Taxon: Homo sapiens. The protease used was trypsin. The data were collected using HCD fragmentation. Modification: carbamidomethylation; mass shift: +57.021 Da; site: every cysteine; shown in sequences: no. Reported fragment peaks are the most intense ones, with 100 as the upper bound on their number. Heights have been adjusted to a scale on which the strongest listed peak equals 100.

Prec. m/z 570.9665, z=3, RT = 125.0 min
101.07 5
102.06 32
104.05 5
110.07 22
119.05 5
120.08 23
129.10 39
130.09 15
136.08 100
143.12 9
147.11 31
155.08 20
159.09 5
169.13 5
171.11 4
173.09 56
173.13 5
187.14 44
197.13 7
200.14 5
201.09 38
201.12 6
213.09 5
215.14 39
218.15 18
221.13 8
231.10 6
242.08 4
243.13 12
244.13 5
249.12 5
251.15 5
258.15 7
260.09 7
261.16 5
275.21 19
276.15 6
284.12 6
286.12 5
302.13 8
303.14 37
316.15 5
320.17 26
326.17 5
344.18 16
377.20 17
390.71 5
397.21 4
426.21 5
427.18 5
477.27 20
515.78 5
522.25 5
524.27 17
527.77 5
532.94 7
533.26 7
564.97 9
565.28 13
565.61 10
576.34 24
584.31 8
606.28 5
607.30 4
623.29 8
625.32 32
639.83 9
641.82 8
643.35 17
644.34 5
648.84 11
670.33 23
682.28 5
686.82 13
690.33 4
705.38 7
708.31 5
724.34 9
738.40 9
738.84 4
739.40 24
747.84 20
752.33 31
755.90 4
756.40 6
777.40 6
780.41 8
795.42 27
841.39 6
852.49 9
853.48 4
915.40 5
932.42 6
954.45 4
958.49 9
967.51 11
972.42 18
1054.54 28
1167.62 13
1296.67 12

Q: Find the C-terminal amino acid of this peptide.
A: Lysine, i.e. K.

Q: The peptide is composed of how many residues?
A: It contains 15 residues.

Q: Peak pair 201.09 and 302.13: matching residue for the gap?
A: For a gap of 101.04, the match is threonine (T), with residue mass 101.05.

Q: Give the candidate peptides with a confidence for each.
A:
1) AETLELSDLYVSDKK (high)

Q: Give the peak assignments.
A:
- 147.11: y1
- 275.21: y2
- 477.27: y4
- 576.34: y5
- 739.40: y6
- 852.49: y7
- 967.51: y8
- 1054.54: y9
- 527.77: y9 2+
- 1167.62: y10
- 584.31: y10 2+
- 1296.67: y11
- 648.84: y11 2+
- 705.38: y12 2+
- 755.90: y13 2+
- 201.09: b2
- 302.13: b3
- 129.10: y1-H2O
- 130.09: y1-NH3
- 639.83: y11-H2O 2+
- 284.12: b3-H2O
- 397.21: b4-H2O
- 841.39: b8-H2O
- 173.09: a2
- 564.97: p-H2O 3+
- 565.28: p-NH3 3+
- 316.15: internal LSD
- 326.17: internal ETL-H2O
- 344.18: internal ETL
- 102.06: imm E
- 136.08: imm Y
- 756.40: y13 2+ isotope

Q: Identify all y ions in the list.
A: y1, y2, y4, y5, y6, y7, y8, y9, y10, y11, y12 and y13.

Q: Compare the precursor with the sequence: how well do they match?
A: We calculate m/z 570.9647, so the error is +3.1 ppm.